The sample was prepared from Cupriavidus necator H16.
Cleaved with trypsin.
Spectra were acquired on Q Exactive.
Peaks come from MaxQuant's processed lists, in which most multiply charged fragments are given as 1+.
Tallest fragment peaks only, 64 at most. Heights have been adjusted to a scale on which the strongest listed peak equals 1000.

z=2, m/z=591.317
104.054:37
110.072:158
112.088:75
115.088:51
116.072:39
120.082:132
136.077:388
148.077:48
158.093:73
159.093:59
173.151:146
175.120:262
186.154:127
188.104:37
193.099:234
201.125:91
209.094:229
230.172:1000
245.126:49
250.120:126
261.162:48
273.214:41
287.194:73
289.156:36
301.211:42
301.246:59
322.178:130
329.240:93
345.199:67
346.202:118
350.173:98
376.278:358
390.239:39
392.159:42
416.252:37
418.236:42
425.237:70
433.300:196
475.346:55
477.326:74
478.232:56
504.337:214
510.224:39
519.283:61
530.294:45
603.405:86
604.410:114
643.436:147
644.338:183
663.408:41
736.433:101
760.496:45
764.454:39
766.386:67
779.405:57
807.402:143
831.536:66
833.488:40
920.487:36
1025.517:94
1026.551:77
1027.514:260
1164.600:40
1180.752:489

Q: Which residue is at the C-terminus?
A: Arginine (R).

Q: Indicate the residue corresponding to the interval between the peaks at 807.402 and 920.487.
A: The residue mass of leucine or isoleucine (L/I) is 113.084, which matches the gap of 113.085.

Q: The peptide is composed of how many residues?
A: The peptide is 7 residues long.

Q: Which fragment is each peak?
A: 175.120 (y1), 766.386 (y6), 416.252 (b1), 530.294 (b2), 644.338 (b3), 807.402 (b4), 920.487 (b5), 158.093 (y1-17), 245.126 (y2-17), 779.405 (a4), 112.088 (R-17 immonium), 136.077 (Y immonium), 159.093 (W immonium), 230.172 (tag ion)

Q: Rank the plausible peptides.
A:
1. [TMT6plex]-WNNYISR | 0.95

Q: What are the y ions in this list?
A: y1 and y6.

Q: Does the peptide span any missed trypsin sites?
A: No.